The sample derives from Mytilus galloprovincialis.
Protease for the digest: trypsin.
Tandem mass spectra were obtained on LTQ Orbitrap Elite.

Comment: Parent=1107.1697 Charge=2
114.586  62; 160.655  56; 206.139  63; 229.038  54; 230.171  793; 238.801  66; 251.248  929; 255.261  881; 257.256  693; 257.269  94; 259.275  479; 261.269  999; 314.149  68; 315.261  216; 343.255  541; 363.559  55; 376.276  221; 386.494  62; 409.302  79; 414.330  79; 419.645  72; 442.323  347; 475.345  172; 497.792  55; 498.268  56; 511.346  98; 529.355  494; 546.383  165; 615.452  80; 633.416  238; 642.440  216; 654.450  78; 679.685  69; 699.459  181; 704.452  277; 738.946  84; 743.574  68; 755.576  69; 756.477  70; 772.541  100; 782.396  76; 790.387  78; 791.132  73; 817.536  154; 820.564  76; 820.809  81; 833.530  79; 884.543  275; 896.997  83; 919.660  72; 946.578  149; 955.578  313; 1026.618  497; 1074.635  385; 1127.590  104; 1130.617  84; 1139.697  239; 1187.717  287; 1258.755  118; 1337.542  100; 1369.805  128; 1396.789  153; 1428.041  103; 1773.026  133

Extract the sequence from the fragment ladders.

The precursor ion at m/z 1107.1697 carries charge 2+, so its neutral mass is 2212.325 Da.

y ladder from the C-terminus, baseline water + proton = 19.018:
y1 376.276: +357.258 = K(+229.16)
y2 475.345: +99.069 = V
y3 546.383: +71.038 = A
y4 633.416: +87.033 = S
y5 704.452: +71.036 = A
y6 817.536: +113.084 = L/I
y7 946.578: +129.042 = E
y8 1074.635: +128.057 = Q
y9 1187.717: +113.082 = L/I
y10 1258.755: +71.038 = A
Subtract the last y ion from the whole peptide (MH+): 954.58 = a gap (residues unknown)

For the b series, read from the N-terminus and start from a proton (1.007):
b1 343.255: +342.248 = L/I with the terminal +229.16
b2 442.323: +99.068 = V
b3 529.355: +87.032 = S
b4 642.440: +113.085 = L/I
b5 699.459: +57.019 = G
b6 756.477: +57.018 = G
b7 884.543: +128.066 = Q
b8 955.578: +71.035 = A
b9 1026.618: +71.040 = A
b10 1139.697: +113.079 = L/I
b12 1396.789: +257.092 = a gap that fits C(+57.02) + P, or E + Q (order open)

The peptide comes out as (tmt)-LVSLGGQAAIQELASAVK(tmt), calculated mass 2212.320 Da. The steps do not tell L from I, so the letters chosen there are not shown by the ladders.

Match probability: 99%
Fragment assignments: 230.171 intact tag, 314.149 internal-GGQA, 315.261 a1, 343.255 b1, 376.276 y1, 414.330 a2, 442.323 b2, 475.345 y2, 511.346 b3-H2O, 529.355 b3, 546.383 y3, 633.416 y4, 642.440 b4, 699.459 b5, 704.452 y5, 756.477 b6, 817.536 y6, 884.543 b7, 946.578 y7, 955.578 b8, 1026.618 b9, 1074.635 y8, 1139.697 b10, 1187.717 y9, 1258.755 y10, 1396.789 b12